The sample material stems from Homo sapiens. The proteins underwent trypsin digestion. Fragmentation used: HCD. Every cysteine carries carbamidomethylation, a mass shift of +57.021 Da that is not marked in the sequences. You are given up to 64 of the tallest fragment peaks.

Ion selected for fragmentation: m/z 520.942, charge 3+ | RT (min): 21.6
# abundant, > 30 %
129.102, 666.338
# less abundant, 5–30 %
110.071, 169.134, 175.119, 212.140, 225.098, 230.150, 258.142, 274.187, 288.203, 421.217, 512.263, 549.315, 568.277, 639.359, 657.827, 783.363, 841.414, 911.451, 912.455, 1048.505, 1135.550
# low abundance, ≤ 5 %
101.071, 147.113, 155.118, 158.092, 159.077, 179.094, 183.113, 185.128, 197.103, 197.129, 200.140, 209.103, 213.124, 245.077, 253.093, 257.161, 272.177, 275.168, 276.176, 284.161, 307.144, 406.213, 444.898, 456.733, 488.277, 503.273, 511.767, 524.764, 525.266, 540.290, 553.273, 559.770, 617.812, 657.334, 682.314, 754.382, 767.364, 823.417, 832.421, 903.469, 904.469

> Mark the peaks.
110.071 Imm-H, 158.092 y1-NH3, 175.119 y1, 212.140 b2-H2O, 213.124 b2-NH3, 230.150 b2, 284.161 int(PVS), 421.217 y3-H2O, 524.764 y8²⁺, 549.315 int(PVSHK), 553.273 y4, 559.770 y9-NH3²⁺, 568.277 y9²⁺, 617.812 y10²⁺, 657.334 y11-H2O²⁺, 657.827 y11-NH3²⁺, 666.338 y11²⁺, 682.314 y5, 783.363 y6, 911.451 y7, 1135.550 y9

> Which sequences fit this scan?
{"TKPVSHKTENTYR": "secure"}

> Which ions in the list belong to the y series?
y1, y4, y5, y6, y7, y8, y9, y10 and y11.

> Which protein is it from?
Small subunit processome component 20 homolog (UTP20, O75691), residues 3 to 15.

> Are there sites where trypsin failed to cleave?
The sequence shows 1: after K7.

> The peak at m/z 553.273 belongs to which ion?
m/z 553.273 is assigned as y4, that is, the last 4 residues (NTYR), charge 1+.